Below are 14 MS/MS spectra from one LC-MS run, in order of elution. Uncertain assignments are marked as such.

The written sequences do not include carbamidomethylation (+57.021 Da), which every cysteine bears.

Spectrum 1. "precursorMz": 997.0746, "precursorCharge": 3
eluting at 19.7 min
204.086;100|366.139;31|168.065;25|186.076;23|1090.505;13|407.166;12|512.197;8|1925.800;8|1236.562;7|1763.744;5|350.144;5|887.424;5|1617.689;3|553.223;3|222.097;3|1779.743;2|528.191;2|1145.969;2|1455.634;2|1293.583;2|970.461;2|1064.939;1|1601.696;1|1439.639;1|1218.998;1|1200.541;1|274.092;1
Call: no reliable match
Precursor neutral mass: 2988.202 Da

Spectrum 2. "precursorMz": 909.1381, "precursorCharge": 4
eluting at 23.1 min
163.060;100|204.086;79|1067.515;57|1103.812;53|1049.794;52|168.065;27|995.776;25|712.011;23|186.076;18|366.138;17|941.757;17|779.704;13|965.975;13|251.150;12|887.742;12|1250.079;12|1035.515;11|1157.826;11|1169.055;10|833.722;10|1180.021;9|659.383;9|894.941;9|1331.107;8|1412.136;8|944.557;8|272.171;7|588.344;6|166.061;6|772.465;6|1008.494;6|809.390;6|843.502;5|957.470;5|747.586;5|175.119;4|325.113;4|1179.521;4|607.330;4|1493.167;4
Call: IHM(ox)DCSN(HexNAc2Hex8)LTALATSKPR, 0.90
Chemical formula: C143H241N27O77S2; Calculated mass: 3632.5214 Da; Backbone bonds with an ion: 8 of 16; Precursor neutral mass: 3632.523 Da
Annotation: y1 175.119, y2 272.171, y5 588.344, y6 659.383, y7 772.465, y8 843.502, y9 944.557, b2 251.150, HexNAc-2H2O 168.065, HexNAc-H2O 186.076, HexNAc 204.086, HexHexNAc 366.138, Y1^3+ 712.011, Y2^3+ 779.704, Y3^3+ 833.722, Y4^3+ 887.742, Y5^3+ 941.757, Y0^2+ 965.975, Y1^2+ 1067.515, Y2^2+ 1169.055, Y3^2+ 1250.079, Y4^2+ 1331.107, Y5^2+ 1412.136

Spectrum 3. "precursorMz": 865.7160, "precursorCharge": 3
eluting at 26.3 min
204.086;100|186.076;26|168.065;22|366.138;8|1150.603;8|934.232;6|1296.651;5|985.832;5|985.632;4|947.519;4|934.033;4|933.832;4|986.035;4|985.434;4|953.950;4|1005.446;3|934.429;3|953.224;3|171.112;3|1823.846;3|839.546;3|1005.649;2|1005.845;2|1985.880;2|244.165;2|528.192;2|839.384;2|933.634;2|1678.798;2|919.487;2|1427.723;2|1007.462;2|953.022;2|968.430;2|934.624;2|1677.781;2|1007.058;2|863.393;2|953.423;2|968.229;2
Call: unknown
Precursor neutral mass: 2594.126 Da

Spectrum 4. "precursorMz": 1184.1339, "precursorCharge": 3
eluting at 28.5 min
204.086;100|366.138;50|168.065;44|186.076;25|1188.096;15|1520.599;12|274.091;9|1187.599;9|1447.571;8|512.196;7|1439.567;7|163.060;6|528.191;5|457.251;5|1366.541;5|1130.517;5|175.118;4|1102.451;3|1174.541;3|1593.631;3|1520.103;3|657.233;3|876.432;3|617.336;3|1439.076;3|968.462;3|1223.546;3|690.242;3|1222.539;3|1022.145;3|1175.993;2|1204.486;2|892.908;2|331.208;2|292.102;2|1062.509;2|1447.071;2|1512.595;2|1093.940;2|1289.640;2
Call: QCNGTSMCWCVNTAGVR carrying about 1550 Da of N-glycan of unsettled composition, 0.90
Precursor neutral mass: 3549.380 Da
Annotation: y1 175.118, y3 331.208, y6 617.336, y8 876.432, y9 1062.509, y10 1222.539, HexNAc-2H2O 168.065, HexNAc-H2O 186.076, HexNAc 204.086, HexHexNAc 366.138, HexHexNAcFuc 512.196, Hex2HexNAc 528.191, Y1^2+ 1102.451, Y5^2+ 1447.071, y10 13C 1223.546

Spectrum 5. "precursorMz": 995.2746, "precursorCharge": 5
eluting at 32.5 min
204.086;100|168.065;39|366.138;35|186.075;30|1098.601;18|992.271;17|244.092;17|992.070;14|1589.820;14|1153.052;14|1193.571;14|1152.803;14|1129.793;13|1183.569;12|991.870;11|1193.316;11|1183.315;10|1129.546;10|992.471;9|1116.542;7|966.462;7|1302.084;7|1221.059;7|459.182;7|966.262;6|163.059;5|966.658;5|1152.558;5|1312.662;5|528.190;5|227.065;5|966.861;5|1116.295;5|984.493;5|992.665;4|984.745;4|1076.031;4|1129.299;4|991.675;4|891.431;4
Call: not identified
Precursor neutral mass: 4971.337 Da

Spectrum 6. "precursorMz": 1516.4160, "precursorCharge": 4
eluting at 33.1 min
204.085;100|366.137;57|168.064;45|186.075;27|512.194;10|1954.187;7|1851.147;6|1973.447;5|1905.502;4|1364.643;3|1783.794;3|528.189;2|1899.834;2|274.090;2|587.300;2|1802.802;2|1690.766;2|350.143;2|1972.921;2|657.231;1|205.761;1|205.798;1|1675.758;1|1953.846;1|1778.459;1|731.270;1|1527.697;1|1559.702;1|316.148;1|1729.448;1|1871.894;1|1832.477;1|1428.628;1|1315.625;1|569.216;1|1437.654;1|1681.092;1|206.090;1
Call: no peptide assigned
Precursor neutral mass: 6061.635 Da

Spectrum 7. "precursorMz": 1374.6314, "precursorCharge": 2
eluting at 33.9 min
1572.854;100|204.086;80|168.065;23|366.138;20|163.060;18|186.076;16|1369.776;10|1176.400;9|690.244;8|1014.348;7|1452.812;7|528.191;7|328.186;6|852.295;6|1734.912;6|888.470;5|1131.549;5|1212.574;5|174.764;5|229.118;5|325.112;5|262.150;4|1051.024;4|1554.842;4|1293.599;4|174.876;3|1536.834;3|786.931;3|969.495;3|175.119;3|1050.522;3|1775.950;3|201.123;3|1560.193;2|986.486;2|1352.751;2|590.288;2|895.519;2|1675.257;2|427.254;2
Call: DLVVQQLVN(HexNAc2Hex6)VSR, 0.90
Chemical formula: C111H190N20O59; Calculated mass: 2747.2482 Da; Backbone bonds with an ion: 6 of 11; Precursor neutral mass: 2747.248 Da
Annotation: y1 175.119, y2 262.150, b2 229.118, b3 328.186, b4 427.254, b8 895.519, a2 201.123, HexNAc-2H2O 168.065, HexNAc-H2O 186.076, HexNAc 204.086, HexHexNAc 366.138, Hex2HexNAc 528.191, Y1^2+ 786.931, Y2^2+ 888.470, Y3^2+ 969.495, Y4^2+ 1050.522, Y5^2+ 1131.549, Y0 1369.776, Y1 1572.854, Y4^2+ 13C 1051.024

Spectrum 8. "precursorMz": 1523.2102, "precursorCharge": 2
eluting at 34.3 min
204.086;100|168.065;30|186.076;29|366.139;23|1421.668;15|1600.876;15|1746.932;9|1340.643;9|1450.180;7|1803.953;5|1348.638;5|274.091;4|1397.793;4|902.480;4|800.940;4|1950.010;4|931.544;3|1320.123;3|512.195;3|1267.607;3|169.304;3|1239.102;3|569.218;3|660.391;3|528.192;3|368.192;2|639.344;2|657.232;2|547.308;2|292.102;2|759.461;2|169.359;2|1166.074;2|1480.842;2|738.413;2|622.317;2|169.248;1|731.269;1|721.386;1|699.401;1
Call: VPGNVTAVLGETLK, glycosylated (about 1648 Da of glycan, composition uncertain), 0.90
Precursor neutral mass: 3044.406 Da
Annotation: y5 547.308, y6 660.391, y7 759.461, y9 931.544, b4 368.192, b7 639.344, b8 738.413, b7-NH3 622.317, b8-NH3 721.386, HexNAc-2H2O 168.065, HexNAc-H2O 186.076, HexNAc 204.086, HexHexNAc 366.139, HexHexNAcFuc 512.195, Hex2HexNAc 528.192, Y0^2+ 699.401, Y1^2+ 800.940, Y2^2+ 902.480, Y0 1397.793, Y1 1600.876, Y1+Fuc 1746.932, Y2 1803.953, Y2+Fuc 1950.010

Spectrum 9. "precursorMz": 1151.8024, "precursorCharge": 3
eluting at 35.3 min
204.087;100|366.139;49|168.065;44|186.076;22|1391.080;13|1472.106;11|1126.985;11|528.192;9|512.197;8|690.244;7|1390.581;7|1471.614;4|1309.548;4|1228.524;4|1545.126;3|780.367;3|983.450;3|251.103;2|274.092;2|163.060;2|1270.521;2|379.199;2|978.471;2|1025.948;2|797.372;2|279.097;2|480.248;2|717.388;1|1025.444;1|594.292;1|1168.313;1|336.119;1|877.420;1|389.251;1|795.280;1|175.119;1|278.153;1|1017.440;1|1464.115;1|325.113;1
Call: DYGSQEDFTQVWN(HexNAc3Hex4Fuc1)TTMK, 0.90
Chemical formula: C143H217N25O71S; Calculated mass: 3452.3859 Da; Backbone bonds with an ion: 8 of 16; Precursor neutral mass: 3452.385 Da
Annotation: y2 278.153, y3 379.199, y4 480.248, y5 594.292, y6 780.367, b2 279.097, b3 336.119, b7 795.280, b11 1270.521, a2 251.103, HexNAc-2H2O 168.065, HexNAc-H2O 186.076, HexNAc 204.087, HexHexNAc 366.139, HexHexNAcFuc 512.197, Hex2HexNAc 528.192, Y0^2+ 1025.444, Y1^2+ 1126.985, Y2^2+ 1228.524, Y3^2+ 1309.548, Y4^2+ 1390.581, Y5^2+ 1471.614, Y0^2+ 13C 1025.948, Y4^2+ 13C 1391.080, Y5^2+ 13C 1472.106

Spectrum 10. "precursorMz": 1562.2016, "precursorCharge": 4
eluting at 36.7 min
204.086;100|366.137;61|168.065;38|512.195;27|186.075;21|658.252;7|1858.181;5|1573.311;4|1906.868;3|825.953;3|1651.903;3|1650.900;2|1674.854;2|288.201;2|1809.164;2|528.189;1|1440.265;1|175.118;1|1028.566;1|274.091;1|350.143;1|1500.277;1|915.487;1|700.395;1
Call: RSNYTPITNVPPEVTVLTNSPVELR carrying about 3447 Da of N-glycan of unsettled composition, taking the precursor as the M+2 isotope peak, 0.90
Precursor neutral mass: 6244.777 Da
Annotation: y1 175.118, y2 288.201, y6 700.395, y8 915.487, y9 1028.566, y15 1650.900, y15^2+ 825.953, HexNAc-2H2O 168.065, HexNAc-H2O 186.075, HexNAc 204.086, NeuAc-H2O 274.091, HexHexNAc 366.137, HexHexNAcFuc 512.195, Hex2HexNAc 528.189, Y1^2+ 1500.277, Y1+Fuc^2+ 1573.311, Y2+Fuc^2+ 1674.854, y15 13C 1651.903

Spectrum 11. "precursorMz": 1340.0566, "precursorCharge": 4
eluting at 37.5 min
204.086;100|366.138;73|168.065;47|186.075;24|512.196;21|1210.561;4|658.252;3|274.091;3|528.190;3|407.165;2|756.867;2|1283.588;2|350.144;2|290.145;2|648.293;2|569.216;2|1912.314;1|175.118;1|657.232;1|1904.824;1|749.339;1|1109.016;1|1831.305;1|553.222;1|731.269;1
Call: no reliable match
Precursor neutral mass: 5356.197 Da

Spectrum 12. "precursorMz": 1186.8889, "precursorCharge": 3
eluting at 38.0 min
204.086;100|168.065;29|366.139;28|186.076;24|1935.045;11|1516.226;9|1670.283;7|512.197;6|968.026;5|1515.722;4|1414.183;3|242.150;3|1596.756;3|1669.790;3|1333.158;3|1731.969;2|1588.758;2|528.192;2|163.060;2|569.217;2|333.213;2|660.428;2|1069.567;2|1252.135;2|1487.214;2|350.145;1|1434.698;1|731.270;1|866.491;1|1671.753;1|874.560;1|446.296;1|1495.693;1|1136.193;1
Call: LQLSNGNMTLTLLSVK, glycosylated (about 1826 Da of glycan, composition uncertain), taking the precursor as the M+1 isotope peak, 0.90
Precursor neutral mass: 3557.645 Da
Annotation: y3 333.213, y4 446.296, y6 660.428, y8 874.560, b2 242.150, HexNAc-2H2O 168.065, HexNAc-H2O 186.076, HexNAc 204.086, HexHexNAc 366.139, Hex2HexNAc 528.192, Y0^2+ 866.491, Y1^2+ 968.026, Y2^2+ 1069.567, Y0 1731.969, Y1 1935.045

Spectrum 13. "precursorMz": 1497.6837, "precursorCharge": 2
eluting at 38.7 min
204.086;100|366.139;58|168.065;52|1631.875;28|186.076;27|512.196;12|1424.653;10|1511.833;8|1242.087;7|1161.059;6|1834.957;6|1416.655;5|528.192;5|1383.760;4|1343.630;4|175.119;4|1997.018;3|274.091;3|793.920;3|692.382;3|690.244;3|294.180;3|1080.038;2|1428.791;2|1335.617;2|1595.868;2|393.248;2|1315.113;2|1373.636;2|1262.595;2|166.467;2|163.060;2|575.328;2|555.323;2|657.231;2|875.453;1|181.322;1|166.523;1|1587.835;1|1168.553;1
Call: no peptide assigned
Precursor neutral mass: 2993.353 Da

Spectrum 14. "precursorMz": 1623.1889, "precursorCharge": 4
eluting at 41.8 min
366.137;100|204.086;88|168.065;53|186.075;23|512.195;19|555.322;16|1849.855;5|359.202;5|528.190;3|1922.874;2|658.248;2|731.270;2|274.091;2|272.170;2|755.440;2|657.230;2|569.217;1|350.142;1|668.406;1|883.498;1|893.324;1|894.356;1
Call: none found
Precursor neutral mass: 6488.726 Da

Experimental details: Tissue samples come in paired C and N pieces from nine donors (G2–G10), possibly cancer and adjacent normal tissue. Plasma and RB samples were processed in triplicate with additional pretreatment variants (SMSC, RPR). Proteins were subjected to digestion with trypsin. The fragmentation method was HCD.